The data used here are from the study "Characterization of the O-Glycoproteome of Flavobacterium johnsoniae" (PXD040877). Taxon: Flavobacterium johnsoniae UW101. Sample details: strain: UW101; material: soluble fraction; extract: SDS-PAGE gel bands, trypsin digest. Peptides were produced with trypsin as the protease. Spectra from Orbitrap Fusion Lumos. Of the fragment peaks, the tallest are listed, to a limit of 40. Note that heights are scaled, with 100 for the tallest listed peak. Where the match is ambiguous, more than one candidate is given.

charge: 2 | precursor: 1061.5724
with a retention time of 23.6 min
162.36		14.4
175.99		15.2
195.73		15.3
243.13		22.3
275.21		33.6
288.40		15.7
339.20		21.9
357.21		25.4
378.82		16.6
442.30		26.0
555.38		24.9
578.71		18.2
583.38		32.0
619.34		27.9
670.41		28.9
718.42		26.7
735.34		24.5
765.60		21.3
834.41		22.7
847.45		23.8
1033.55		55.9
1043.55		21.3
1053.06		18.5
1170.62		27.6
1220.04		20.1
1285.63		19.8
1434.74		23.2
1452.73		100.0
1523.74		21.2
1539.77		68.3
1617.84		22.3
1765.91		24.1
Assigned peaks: 275.21 (y2 +KK), 619.34 (y5 +NTE), 718.42 (y6 +V), 847.45 (y7 +E), 1033.55 (y9 +SV), 1170.62 (y10 +H), 1452.73 (y13 +PAN), 1539.77 (y14 +S), 1765.91 (y16 +IL), 357.21 (b3 +KVE), 583.38 (b5 +IL), 670.41 (b6 +S), 1617.84 (b15), 1434.74 (y13-H2O), 339.20 (b3-H2O), 555.38 (a5), 1053.06 (precursor-NH3++), 243.13 (int. EI)
Best hit: KVEILSPANHSVEVNTEKK
Confidence: 99%
Runners-up: none found
Mods: none | Calculated mass: 2121.1430 Da | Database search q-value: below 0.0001 | Source protein: ATPase AAA-2 domain protein (Fjoh_2583, A5FGR7) | Location: 62-80 | Stretches of unproven order: K1-E3, P7-N9, S11-V12, T16-E17